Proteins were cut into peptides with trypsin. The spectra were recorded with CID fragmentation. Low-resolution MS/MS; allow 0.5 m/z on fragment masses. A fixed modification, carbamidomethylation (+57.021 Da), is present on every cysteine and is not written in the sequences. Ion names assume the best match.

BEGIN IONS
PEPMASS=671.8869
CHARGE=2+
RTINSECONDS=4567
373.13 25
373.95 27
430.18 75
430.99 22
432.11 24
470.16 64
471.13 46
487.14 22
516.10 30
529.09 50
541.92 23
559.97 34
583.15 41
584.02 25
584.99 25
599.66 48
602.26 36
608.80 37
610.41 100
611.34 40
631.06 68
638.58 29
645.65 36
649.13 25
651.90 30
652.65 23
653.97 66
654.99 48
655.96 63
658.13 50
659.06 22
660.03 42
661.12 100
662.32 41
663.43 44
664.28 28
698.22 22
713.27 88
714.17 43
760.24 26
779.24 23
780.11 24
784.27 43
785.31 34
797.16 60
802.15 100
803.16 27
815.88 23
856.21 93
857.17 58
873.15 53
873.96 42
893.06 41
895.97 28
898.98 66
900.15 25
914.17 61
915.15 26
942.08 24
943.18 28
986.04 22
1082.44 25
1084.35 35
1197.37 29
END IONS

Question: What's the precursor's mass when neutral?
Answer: 1341.759 Da = 2 × (m/z − 1.00728).

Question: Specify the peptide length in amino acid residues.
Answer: 12 amino acid residues.

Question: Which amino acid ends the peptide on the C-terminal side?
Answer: Lysine, i.e. K.

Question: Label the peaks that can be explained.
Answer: 373.13 y3 | 373.95 b3 | 470.16 y4 | 487.14 b4 | 541.92 y10 2+ | 583.15 y5 | 653.97 y6 | 760.24 b7 | 856.21 y8 | 857.17 y8 13C | 873.15 b8 | 1082.44 y10

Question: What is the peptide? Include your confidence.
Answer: MELIDSALPLLK (0.99)

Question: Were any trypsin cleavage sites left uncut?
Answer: Missed sites: 0.

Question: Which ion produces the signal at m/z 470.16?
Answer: m/z 470.16 is labelled y4, which refers to the last 4 residues (PLLK), charge 1+.

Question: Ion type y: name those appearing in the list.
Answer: y3, y4, y5, y6, y8 and y10.